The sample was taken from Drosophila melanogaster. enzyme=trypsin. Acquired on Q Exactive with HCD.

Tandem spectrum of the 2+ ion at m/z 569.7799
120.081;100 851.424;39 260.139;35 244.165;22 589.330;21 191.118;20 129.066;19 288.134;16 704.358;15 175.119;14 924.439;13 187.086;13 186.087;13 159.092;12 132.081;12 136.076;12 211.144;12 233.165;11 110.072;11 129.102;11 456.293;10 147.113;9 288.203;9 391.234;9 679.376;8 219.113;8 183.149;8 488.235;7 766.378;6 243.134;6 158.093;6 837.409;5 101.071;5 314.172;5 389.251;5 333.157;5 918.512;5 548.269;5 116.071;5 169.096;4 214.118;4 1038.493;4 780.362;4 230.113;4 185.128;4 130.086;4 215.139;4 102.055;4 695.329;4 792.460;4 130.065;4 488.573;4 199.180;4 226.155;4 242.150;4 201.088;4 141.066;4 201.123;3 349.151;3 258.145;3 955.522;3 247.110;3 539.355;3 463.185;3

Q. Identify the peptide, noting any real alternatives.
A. TWFDAEITR (firm)

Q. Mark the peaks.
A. F immonium at 120.081; y7 at 851.424; a2 at 260.139; y5 at 589.330; b2 at 288.134; y6 at 704.358; y1 at 175.119; W immonium at 159.092; internal EI at 243.134; y1-NH3 at 158.093; internal AEI at 314.172; y3 at 389.251; internal IT at 215.139; E immonium at 102.055; internal AE at 201.088; internal FDAE at 463.185

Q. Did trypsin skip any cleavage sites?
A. No.

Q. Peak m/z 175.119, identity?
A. At m/z 175.119 the ion is y1, which denotes the last residue (R), charge 1+.